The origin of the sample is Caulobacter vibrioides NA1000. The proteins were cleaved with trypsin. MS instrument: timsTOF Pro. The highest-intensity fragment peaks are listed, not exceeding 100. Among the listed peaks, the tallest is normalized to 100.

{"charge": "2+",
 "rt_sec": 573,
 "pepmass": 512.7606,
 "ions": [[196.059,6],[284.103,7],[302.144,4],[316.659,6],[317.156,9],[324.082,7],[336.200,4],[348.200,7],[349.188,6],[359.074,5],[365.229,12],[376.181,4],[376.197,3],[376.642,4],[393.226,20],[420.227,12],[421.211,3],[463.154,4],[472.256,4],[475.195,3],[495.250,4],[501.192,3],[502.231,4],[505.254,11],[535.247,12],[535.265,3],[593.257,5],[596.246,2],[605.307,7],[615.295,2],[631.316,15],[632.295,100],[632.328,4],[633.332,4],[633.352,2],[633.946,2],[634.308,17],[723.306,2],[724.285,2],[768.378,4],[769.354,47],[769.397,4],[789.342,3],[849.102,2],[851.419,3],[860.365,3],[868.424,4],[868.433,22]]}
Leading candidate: GVVHPN[Deamidated]TGSR
Confidence: 0.99
Modified residues: deamidation on N6 | Chemical formula: C42H69N15O15 | Monoisotopic mass: 1023.5098 Da | Intensity explained: 54% | Backbone bonds with an ion: 5 of 9 | Protein: Small ribosomal subunit protein bS20 (rpsT, B8GWW4) | Position in protein: 65-74 | Taxon: Caulobacter vibrioides | Measured neutral mass: 1023.507 Da
Ion assignments: y3-NH3 at 302.144; y6++ at 316.659; a4 at 365.229; y7-H2O++ at 376.181; b4 at 393.226; y4 at 420.227; y5 at 535.247; b6 at 605.307; y6 at 632.295; y7 at 769.354; y8 at 868.424